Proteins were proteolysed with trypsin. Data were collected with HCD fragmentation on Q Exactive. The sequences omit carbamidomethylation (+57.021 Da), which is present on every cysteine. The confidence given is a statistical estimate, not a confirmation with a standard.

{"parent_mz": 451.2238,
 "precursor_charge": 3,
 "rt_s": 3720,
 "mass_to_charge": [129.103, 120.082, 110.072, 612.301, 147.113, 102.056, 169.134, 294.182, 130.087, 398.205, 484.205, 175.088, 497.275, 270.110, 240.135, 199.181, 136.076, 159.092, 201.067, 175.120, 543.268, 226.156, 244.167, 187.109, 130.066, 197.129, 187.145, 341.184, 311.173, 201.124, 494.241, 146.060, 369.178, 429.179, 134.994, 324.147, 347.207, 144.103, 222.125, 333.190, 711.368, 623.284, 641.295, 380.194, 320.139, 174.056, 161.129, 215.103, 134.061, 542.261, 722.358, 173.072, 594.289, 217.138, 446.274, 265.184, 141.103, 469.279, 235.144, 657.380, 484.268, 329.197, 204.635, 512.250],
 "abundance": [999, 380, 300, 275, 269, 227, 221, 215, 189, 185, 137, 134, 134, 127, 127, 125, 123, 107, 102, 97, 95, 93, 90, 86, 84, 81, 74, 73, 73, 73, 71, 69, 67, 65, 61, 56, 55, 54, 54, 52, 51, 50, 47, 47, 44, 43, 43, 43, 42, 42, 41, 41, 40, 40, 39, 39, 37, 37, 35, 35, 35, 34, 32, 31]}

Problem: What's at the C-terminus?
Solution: Lysine [K].

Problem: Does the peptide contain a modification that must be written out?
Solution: Yes, it carries dioxidation on W9.

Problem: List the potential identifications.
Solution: KPGDVDVEW(+31.99)FK
Certainty: 90%

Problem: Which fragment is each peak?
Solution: 147.113 = y1, 294.182 = y2, 512.250 = y3, 641.295 = y4, 226.156 = b2, 398.205 = b4, 497.275 = b5, 612.301 = b6, 711.368 = b7, 129.103 = y1-H2O, 130.087 = y1-NH3, 494.241 = y3-H2O, 623.284 = y4-H2O, 722.358 = y5-H2O, 380.194 = b4-H2O, 240.135 = b5-H2O(2+), 594.289 = b6-H2O, 469.279 = a5, 270.110 = internal PGD, 369.178 = internal PGDV, 484.205 = internal PGDVD, 102.056 = immonium E, 120.082 = immonium F, 159.092 = immonium W